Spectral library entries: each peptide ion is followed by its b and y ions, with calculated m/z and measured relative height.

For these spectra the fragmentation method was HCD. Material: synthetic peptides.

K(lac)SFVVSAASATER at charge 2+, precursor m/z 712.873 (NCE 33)
- [175.119,451] (y1)
- [288.155,281] (b2)
- [304.162,26] (y2)
- [353.180,66] (y7^2)
- [405.209,55] (y3)
- [435.224,684] (b3)
- [476.246,56] (y4)
- [534.292,172] (b4)
- [563.278,59] (y5)
- [612.815,389] (y12^2)
- [634.315,188] (y6)
- [705.353,223] (y7)
- [792.385,897] (y8)
- [891.453,1000] (y9)
- [949.499,40] (b9)
- [990.521,374] (y10)
- [1137.590,452] (y11)
- [1224.622,511] (y12)

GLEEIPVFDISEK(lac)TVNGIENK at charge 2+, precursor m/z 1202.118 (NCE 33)
- [147.113,92] (y1)
- [171.113,696] (b2)
- [261.156,142] (y2)
- [300.155,688] (b3)
- [390.198,135] (y3)
- [429.198,1000] (b4)
- [503.282,58] (y4)
- [542.282,124] (b5)
- [560.304,215] (y5)
- [674.347,429] (y6)
- [773.415,164] (y7)
- [874.463,307] (y8)
- [931.481,54] (y16^2)
- [1074.579,154] (y9)
- [1203.622,134] (y10)
- [1290.654,412] (y11)
- [1403.738,106] (y12)
- [1518.765,170] (y13)
- [1665.833,147] (y14)
- [1861.954,391] (y16)

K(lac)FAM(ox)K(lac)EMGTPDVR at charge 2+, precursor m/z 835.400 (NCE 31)
- [175.119,398] (y1)
- [274.187,1000] (y2)
- [348.192,534] (b2)
- [388.192,12] (y7^2)
- [389.214,56] (y3)
- [419.229,697] (b3)
- [452.713,10] (y8^2)
- [486.267,698] (y4)
- [566.264,150] (b4)
- [587.315,115] (y5)
- [626.289,126] (y10^2)
- [644.336,421] (y6)
- [661.808,5] (y11^2)
- [698.810,20] (b11^2)
- [735.342,75] (y12^2)
- [766.380,69] (b5)
- [775.377,487] (y7)
- [895.423,127] (b6)
- [904.419,587] (y8)
- [1026.464,53] (b7)
- [1083.485,20] (b8)
- [1104.535,433] (y9)
- [1184.533,18] (b9)
- [1251.571,196] (y10)
- [1322.608,333] (y11)
- [1396.612,4] (b11)
- [1469.676,16] (y12)

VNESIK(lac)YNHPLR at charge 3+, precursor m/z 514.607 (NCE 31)
- [175.119,828] (y1)
- [214.119,480] (b2)
- [261.661,117] (y4^2)
- [288.203,248] (y2)
- [318.682,8] (y5^2)
- [343.161,98] (b3)
- [385.256,993] (y3)
- [400.214,358] (y6^2)
- [430.193,26] (b4)
- [500.272,954] (y7^2)
- [522.315,279] (y4)
- [556.814,335] (y8^2)
- [579.283,38] (b9^2)
- [600.330,314] (y9^2)
- [636.358,465] (y5)
- [664.852,285] (y10^2)
- [721.873,275] (y11^2)
- [743.393,36] (b6)
- [799.421,1000] (y6)
- [999.537,606] (y7)
- [1112.621,240] (y8)
- [1199.653,137] (y9)

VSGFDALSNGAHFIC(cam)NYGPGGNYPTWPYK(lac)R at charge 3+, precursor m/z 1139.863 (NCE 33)
- [175.119,156] (y1)
- [187.108,56] (b2)
- [244.129,30] (b3)
- [375.235,47] (y2)
- [510.269,33] (y7^2)
- [538.298,52] (y3)
- [577.262,29] (b6)
- [635.351,894] (y4)
- [754.370,50] (y12^2)
- [821.430,177] (y5)
- [922.478,98] (y6)
- [1019.531,1000] (y7)
- [1156.538,35] (b12)
- [1182.594,138] (y8)
- [1296.637,59] (y9)
- [1303.607,82] (b13)
- [1353.659,68] (y10)
- [1410.680,66] (y11)
- [1416.691,38] (b14)
- [1507.733,210] (y12)
- [1564.754,148] (y13)
- [1727.818,31] (y14)
- [1910.849,36] (b18)

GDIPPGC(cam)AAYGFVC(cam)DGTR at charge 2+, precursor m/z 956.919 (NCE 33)
- [173.056,4] (b2)
- [175.119,99] (y1)
- [276.167,26] (y2)
- [286.140,51] (b3)
- [333.188,266] (y3)
- [383.193,18] (b4)
- [448.215,24] (y4)
- [480.245,5] (b5)
- [608.246,57] (y5)
- [697.297,12] (b7)
- [707.314,42] (y6)
- [717.300,31] (y13^2)
- [765.827,131] (y14^2)
- [814.353,1000] (y15^2)
- [854.383,29] (y7)
- [911.404,186] (y8)
- [1002.435,6] (b10)
- [1074.467,151] (y9)
- [1145.504,123] (y10)
- [1216.542,87] (y11)
- [1376.572,37] (y12)
- [1433.594,71] (y13)
- [1530.646,239] (y14)
- [1627.699,43] (y15)

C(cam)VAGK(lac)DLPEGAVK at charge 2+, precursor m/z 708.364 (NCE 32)
- [147.113,768] (y1)
- [246.181,299] (y2)
- [260.106,14] (b2)
- [357.213,43] (y7^2)
- [374.240,250] (y4)
- [388.165,545] (b4)
- [503.282,42] (y5)
- [514.785,127] (y9^2)
- [588.281,11] (b5)
- [600.335,927] (y6)
- [713.419,151] (y7)
- [828.446,474] (y8)
- [1028.562,86] (y9)
- [1085.584,560] (y10)
- [1156.621,1000] (y11)

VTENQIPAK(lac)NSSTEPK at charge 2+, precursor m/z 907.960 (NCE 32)
- [147.113,95] (y1)
- [201.123,97] (b2)
- [244.166,67] (y2)
- [373.208,166] (y3)
- [444.209,179] (b4)
- [561.288,170] (y5)
- [572.267,164] (b5)
- [648.320,88] (y6)
- [685.352,236] (b6)
- [762.363,18] (y7)
- [807.902,95] (y14^2)
- [962.479,151] (y8)
- [1033.516,110] (y9)
- [1130.569,1000] (y10)
- [1243.653,118] (y11)
- [1614.797,46] (y14)